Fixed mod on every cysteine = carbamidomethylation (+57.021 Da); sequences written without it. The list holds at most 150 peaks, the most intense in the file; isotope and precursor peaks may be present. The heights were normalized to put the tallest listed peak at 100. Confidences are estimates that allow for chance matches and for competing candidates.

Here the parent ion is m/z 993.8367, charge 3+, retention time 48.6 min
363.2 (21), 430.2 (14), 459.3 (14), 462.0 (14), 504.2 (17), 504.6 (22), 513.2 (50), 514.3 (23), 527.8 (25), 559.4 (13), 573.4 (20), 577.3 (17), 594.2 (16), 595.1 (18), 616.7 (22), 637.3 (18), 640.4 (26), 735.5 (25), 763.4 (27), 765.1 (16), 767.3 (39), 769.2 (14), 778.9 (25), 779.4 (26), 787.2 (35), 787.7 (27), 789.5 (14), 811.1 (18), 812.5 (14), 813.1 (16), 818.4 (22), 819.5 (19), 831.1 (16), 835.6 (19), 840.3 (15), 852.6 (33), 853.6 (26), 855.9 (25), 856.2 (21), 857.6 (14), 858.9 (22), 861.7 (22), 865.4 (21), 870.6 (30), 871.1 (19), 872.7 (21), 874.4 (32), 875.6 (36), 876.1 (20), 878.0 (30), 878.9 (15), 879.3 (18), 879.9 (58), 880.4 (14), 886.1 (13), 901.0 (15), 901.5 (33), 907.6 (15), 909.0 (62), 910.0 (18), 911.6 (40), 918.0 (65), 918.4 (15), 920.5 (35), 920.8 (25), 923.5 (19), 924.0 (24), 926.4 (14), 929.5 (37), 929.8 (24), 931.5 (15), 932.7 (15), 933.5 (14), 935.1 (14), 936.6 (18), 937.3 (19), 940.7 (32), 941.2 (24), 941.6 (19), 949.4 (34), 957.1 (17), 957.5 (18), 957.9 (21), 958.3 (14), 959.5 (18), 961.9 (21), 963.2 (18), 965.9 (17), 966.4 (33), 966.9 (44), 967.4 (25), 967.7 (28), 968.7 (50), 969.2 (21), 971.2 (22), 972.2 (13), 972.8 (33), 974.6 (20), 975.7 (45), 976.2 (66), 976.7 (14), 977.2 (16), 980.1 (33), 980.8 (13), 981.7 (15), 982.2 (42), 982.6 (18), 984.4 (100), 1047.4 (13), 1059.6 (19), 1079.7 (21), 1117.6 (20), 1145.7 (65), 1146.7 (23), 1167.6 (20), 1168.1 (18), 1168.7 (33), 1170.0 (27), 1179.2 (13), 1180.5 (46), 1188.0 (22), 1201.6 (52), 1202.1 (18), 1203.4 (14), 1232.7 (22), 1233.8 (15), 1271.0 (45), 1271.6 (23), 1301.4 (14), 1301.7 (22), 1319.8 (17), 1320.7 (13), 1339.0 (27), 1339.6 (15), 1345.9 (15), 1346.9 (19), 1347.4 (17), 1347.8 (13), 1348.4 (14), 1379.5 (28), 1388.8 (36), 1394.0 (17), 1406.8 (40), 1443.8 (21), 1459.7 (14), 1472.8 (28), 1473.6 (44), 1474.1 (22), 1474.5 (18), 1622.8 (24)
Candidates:
- KKDEEDTTAVAIGGSASSSPVTLNGGGFVGK (0.90)
Mods: none
Precursor error: +1.7 ppm
Bond coverage: 12 of 30
Precursor neutral mass: 2978.488 Da
Fragment annotation:
m/z 559.4: b10++
m/z 735.5: y8
m/z 787.7: b16++
m/z 831.1: b17++ or y19-H2O++
m/z 840.3: y19++
m/z 874.4: b18++
m/z 918.0: b19++
m/z 929.5: b8-H2O
m/z 949.4: y10
m/z 966.9: b20++
m/z 981.7: y22++
m/z 1117.6: b10
m/z 1145.7: y12
m/z 1146.7: y12 isotope
m/z 1180.5: b24++
m/z 1232.7: y13
m/z 1233.8: y13 isotope
m/z 1301.7: b12
m/z 1319.8: y14
m/z 1320.7: y14 isotope
m/z 1388.8: b29++
m/z 1406.8: y15

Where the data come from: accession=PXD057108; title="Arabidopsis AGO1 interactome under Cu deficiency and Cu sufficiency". Sample species: Arabidopsis thaliana. Sample details: strain: Col-0; material: seedlings; time: 12 days growth; extract: Strep-Tactin affinity purification of TST-AGO1 complexes. The sample was digested using trypsin. Instrument and fragmentation method: Orbitrap Fusion, CID. Fragment tolerance: 0.5 m/z.